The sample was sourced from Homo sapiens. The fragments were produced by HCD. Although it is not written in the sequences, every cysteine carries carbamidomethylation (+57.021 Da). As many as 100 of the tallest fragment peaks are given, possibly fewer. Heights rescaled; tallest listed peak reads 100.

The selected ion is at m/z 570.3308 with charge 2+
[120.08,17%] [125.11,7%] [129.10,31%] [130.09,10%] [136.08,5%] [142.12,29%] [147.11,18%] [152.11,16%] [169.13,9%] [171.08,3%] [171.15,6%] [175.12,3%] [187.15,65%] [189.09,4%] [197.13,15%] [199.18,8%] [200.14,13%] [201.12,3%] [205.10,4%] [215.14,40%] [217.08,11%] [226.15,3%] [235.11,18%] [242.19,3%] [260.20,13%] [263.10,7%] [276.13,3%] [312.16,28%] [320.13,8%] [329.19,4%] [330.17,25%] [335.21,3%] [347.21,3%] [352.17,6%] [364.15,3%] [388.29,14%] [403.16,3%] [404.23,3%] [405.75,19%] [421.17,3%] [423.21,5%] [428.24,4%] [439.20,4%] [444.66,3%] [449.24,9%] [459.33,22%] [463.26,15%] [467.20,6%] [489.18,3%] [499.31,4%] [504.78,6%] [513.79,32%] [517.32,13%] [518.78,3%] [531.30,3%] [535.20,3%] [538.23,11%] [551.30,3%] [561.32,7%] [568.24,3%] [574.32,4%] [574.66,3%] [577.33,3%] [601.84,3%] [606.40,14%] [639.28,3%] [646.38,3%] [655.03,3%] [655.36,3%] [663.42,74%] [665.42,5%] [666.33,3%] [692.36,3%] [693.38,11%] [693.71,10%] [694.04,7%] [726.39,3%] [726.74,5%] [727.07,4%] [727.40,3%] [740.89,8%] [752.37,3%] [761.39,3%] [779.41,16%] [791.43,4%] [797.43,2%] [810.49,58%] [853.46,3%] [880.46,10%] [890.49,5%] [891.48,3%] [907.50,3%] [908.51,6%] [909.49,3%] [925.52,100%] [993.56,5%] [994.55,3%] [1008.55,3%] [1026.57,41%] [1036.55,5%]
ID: LTDFGFAKKL (0.99)
PTMs: none
Formula: C55H86N12O14
Calculated mass: 1138.6386 Da
Mass error: +7.4 ppm
Order not shown by the fragments: none
What each peak is:
m/z 260.20: y(2)
m/z 388.29: y(3)
m/z 459.33: y(4)
m/z 606.40: y(5)
m/z 663.42: y(6)
m/z 810.49: y(7)
m/z 405.75: y(7) 2+
m/z 925.52: y(8)
m/z 463.26: y(8) 2+
m/z 1026.57: y(9)
m/z 513.79: y(9) 2+
m/z 215.14: b(2)
m/z 330.17: b(3)
m/z 752.37: b(7)
m/z 880.46: b(8)
m/z 1008.55: b(9)
m/z 504.78: b(9) 2+
m/z 242.19: y(2)-H2O
m/z 907.50: y(8)-H2O
m/z 197.13: b(2)-H2O
m/z 312.16: b(3)-H2O
m/z 187.15: a(2)
m/z 561.32: precursor-H2O 2+
m/z 189.09: internal TD-CO
m/z 200.14: internal AK
m/z 205.10: internal FG
m/z 217.08: internal TD
m/z 235.11: internal DF-CO
m/z 263.10: internal DF
m/z 276.13: internal GFA
m/z 320.13: internal DFG
m/z 347.21: internal FAK
m/z 352.17: internal FGF
m/z 364.15: internal TDF
m/z 404.23: internal GFAK
m/z 421.17: internal TDFG
m/z 423.21: internal FGFA
m/z 467.20: internal DFGF
m/z 120.08: imm F